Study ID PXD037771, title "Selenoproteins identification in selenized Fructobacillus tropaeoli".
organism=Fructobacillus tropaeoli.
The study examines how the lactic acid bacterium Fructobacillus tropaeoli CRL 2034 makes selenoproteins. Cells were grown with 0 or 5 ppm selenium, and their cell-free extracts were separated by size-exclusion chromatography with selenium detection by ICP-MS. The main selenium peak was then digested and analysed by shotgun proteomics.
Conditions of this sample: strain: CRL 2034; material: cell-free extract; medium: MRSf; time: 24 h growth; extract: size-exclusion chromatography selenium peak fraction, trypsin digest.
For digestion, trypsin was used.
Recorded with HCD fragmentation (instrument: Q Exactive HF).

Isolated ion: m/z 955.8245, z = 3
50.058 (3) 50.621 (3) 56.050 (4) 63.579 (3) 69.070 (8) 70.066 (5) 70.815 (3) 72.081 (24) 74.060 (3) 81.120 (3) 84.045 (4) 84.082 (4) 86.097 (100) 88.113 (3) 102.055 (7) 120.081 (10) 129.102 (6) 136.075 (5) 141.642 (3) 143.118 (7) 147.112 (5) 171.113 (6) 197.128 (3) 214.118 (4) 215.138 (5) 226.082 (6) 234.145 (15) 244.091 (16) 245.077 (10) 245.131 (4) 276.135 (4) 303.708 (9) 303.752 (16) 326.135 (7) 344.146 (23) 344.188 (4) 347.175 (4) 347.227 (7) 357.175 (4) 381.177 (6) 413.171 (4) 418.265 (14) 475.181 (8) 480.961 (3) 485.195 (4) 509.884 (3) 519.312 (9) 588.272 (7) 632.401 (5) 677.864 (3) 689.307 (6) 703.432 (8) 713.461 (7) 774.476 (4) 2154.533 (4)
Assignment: EDVMLTGGSEATVNEIGIAGFAALTALSK
Probability: 90%
Alternative assignments: none in contention
Calculated monoisotopic mass: 2864.4477 Da
Precursor error: +1.4 ppm
Explained intensity: 76%
Residues whose order the peaks leave open: E1-D2, G7-F21
Labelled peaks:
72.081 imm. V
74.060 y1++
84.045 imm. E-H2O
84.082 imm. K-NH3
86.097 imm. L/I
102.055 a1
120.081 imm. F
129.102 y1-H2O
143.118 int IG-CO
147.112 y1
171.113 int IG
197.128 int LT-H2O
214.118 int VN
215.138 int LT
226.082 int NE-H2O
234.145 y2
244.091 int NE
245.077 b2
245.131 int ML
276.135 int AGF
326.135 b3-H2O
344.146 b3
347.227 y3
357.175 int NEI
418.265 y4
475.181 b4
519.312 y5
588.272 b5
632.401 y6
689.307 b6
703.432 y7
774.476 y8